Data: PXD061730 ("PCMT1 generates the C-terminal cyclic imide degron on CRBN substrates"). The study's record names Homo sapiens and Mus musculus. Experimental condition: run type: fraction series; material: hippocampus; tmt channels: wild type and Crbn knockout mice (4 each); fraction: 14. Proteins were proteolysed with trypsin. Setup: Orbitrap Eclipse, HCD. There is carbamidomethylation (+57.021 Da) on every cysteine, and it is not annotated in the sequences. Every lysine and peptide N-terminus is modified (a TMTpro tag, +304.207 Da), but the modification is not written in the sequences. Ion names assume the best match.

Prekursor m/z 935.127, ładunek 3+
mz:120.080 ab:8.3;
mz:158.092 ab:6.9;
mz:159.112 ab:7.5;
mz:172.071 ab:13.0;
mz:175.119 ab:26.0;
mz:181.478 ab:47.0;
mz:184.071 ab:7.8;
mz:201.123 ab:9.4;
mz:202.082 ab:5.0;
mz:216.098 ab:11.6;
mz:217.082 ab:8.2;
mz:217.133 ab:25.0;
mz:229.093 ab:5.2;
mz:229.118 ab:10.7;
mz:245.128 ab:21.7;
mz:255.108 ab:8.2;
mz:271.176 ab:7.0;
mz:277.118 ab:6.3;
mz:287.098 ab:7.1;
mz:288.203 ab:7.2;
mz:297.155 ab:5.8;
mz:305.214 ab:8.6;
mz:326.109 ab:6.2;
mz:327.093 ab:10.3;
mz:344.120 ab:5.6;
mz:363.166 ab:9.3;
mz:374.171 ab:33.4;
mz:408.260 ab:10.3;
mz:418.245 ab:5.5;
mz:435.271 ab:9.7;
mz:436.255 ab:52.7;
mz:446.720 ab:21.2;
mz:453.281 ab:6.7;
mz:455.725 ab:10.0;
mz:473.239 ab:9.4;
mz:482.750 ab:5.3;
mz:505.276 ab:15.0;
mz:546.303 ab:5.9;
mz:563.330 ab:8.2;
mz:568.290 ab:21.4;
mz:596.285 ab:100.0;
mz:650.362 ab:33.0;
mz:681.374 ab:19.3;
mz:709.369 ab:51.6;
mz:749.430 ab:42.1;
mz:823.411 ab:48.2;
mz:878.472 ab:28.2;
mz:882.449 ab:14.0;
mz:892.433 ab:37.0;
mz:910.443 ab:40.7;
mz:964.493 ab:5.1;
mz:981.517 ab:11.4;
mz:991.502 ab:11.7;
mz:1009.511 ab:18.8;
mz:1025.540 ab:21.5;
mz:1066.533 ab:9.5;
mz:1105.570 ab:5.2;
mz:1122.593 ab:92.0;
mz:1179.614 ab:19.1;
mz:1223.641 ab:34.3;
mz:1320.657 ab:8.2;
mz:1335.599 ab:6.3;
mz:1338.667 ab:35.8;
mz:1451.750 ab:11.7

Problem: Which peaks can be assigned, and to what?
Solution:
120.080: immonium F
158.092: y1-NH3
172.071: internal GN
175.119: y1
184.071: internal NS-H2O
201.123: internal DI-CO
202.082: internal NS
216.098: internal SQ
217.082: internal DT
217.133: internal PF-CO
229.093: internal GNG
229.118: internal DI
245.128: internal PF
271.176: y2-NH3
277.118: internal FE
287.098: internal NGD
288.203: y2
305.214: whole tag
344.120: internal GNGD
363.166: internal SQF
374.171: internal PFE
408.260: a1
418.245: y3-NH3
435.271: y3
436.255: b1
473.239: internal PFEV
546.303: y4-NH3
563.330: y4
568.290: a2
596.285: b2
650.362: y5
681.374: a3
709.369: b3
749.430: y6
823.411: b4
878.472: y7
882.449: a5
892.433: b5-H2O
910.443: b5
981.517: a6
991.502: b6-H2O
1009.511: b6
1025.540: y8
1066.533: b7
1105.570: y9-NH3
1122.593: y9
1223.641: y10
1320.657: y11-H2O
1335.599: b10-NH3
1338.667: y11
1451.750: y12

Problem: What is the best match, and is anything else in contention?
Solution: MCINSVGNGDIDTPFEVSQFLR 99%

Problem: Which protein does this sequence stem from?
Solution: Translin-associated protein X (TSNAX, Q99598, Homo sapiens), residues 201 to 222 (not unique: other genes encoding it, 1).